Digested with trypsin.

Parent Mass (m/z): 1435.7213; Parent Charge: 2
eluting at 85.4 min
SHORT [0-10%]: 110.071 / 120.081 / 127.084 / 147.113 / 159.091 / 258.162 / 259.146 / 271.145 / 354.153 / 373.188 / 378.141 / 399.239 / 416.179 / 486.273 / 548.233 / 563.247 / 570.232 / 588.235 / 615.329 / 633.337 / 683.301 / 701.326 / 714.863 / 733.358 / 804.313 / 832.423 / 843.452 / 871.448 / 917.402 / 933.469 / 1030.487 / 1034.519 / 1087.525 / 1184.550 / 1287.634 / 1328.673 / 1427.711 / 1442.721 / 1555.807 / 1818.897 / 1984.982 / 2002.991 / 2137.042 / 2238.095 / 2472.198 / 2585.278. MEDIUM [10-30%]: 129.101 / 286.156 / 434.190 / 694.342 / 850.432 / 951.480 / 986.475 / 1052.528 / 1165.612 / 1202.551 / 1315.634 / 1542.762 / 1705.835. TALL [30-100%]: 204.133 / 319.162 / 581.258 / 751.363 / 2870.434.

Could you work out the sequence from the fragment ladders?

The neutral mass calculated from the precursor m/z 1435.7213 and charge 2+ is 2869.428 Da.

y ions read from the C-terminal end; the starting point is water plus a proton (19.018):
y1 147.113: +128.095 = K
y2 204.133: +57.020 = G
y3 319.162: +115.029 = D
y4 434.190: +115.028 = D
y5 581.258: +147.068 = F
y6 694.342: +113.084 = L/I
y7 751.363: +57.021 = G
y8 850.432: +99.069 = V
y9 951.480: +101.048 = T
y10 1052.528: +101.048 = T
y11 1165.612: +113.084 = L/I
y12 1328.673: +163.061 = Y
y13 1442.721: +114.048 = N
y14 1555.807: +113.086 = L/I
y? 2137.042: +581.235 = a stretch that the mass alone does not identify
y? 2238.095: +101.053 = T
y? 2472.198: +234.103 = a gap (could be A + Y, or F + S, or H + P, in either order)
y? 2585.278: +113.080 = L/I
From the final y ion to the whole peptide (MH+): 285.16 = a gap (could be E + R, or V + W, in either order)

Reading the b ions from the N-terminus, with a proton (1.007) as the start:
b2 286.156: +285.149 = a gap (could be E + R, or V + W, in either order)
b3 399.239: +113.083 = L/I
b4 486.273: +87.034 = S
b5 633.337: +147.064 = F
b7 871.448: +238.111 = a gap (could be H + T, in either order)
b8 986.475: +115.027 = D
b9 1087.525: +101.050 = T
b10 1202.551: +115.026 = D
b11 1315.634: +113.083 = L/I
b13 1542.762: +227.128 = a gap (could be A + R, or L/I + N, or Q + V, in either order)
b14 1705.835: +163.073 = Y

Joining the ladders at b 871.448 and y 2137.042: 137.05 = H

These steps get as far as [285.149]LSFTHDTDLLNYLTTVGLFDDGK, leaving the gaps open. I and L are not distinguished.

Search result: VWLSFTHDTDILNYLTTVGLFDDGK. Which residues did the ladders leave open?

285.149 = VW (calculated 285.148)
The whole peptide comes to 2869.417 Da, against 2869.428 measured.

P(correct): 0.99
Fragment matches:
110.071  H immonium
120.081  F immonium
129.101  y1-H2O
147.113  y1
159.091  W immonium
204.133  y2
258.162  a2
286.156  b2
319.162  y3
399.239  b3
416.179  y4-H2O
434.190  y4
486.273  b4
563.247  y5-H2O
581.258  y5
615.329  b5-H2O
633.337  b5
694.342  y6
714.863  b12^2
733.358  y7-H2O
751.363  y7
832.423  y8-H2O
843.452  a7
850.432  y8
871.448  b7
933.469  y9-H2O
951.480  y9
986.475  b8
1034.519  y10-H2O
1052.528  y10
1087.525  b9
1165.612  y11
1184.550  b10-H2O
1202.551  b10
1287.634  a11
1315.634  b11
1328.673  y12
1442.721  y13
1542.762  b13
1555.807  y14
1705.835  b14
1818.897  b15
2002.991  b17-H2O
2137.042  y19
2238.095  y20
2472.198  y22
2585.278  y23
2870.434  precursor